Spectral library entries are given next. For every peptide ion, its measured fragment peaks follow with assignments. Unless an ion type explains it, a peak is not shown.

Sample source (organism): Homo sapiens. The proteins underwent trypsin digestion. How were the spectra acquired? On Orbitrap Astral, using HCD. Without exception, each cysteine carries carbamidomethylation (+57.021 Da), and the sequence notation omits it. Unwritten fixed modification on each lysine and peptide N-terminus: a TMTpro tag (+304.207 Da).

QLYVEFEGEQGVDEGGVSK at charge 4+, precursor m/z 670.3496
120.080  63 <imm F>
136.076  47 <imm Y>
157.098  12 <GV internal>
229.118  11 <VE internal>
245.077  10 <DE internal>
259.106  12 <EF-H2O internal>
277.117  21 <EF internal>
315.128  15 <GEQ internal>
433.272  52 <b1>
451.323  30 <y1>
520.338  11 <y2-H2O>
538.349  100 <y2>
546.356  43 <b2>
681.423  20 <a3>
694.437  21 <y4>
709.420  47 <b3>
751.466  24 <y5>
808.495  46 <b4>
937.534  45 <b5>
995.536  13 <y7>
1084.605  10 <b6>
1213.654  12 <b7>
Estimated confidence: near certain, 99%

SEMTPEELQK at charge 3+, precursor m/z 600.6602
199.107  23 <TP internal>
227.102  62 <PE internal>
305.213  15 <intact tag>
338.134  8 <PEE-H2O internal>
356.143  27 <PEE internal>
392.248  9 <b1>
451.318  96 <y1>
521.290  21 <b2>
562.348  17 <y2-NH3>
579.380  50 <y2>
624.332  7 <a3>
652.328  72 <b3>
692.470  12 <y3>
735.368  23 <b4-H2O>
753.378  100 <b4>
821.511  11 <y4>
979.474  20 <b6>
1108.516  16 <b7>
Estimated confidence: near certain, 99%

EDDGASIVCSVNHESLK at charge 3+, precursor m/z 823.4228
110.071  73 <imm H>
187.107  10 <SV internal>
224.112  9 <NH-CO internal>
252.108  17 <NH internal>
260.106  9 <VC internal>
305.212  10 <intact tag>
347.140  9 <VCS internal>
381.152  11 <NHE internal>
451.320  57 <y1>
459.272  29 <y5^2>
549.286  27 <b2>
564.406  20 <y2>
651.434  52 <y3>
664.312  33 <b3>
721.332  15 <b4>
738.892  12 <y10^2>
762.472  18 <y4-H2O>
780.479  40 <y4>
792.370  72 <b5>
817.418  13 <p-H2O^3>
844.901  10 <b13^2>
861.391  52 <b6-H2O>
879.407  100 <b6>
917.539  21 <y5>
964.487  9 <a7>
974.470  15 <b7-H2O>
992.489  43 <b7>
1031.590  15 <y6>
1091.547  43 <b8>
1377.708  15 <y9>
1551.721  12 <b12>
Estimated confidence: near certain, 99%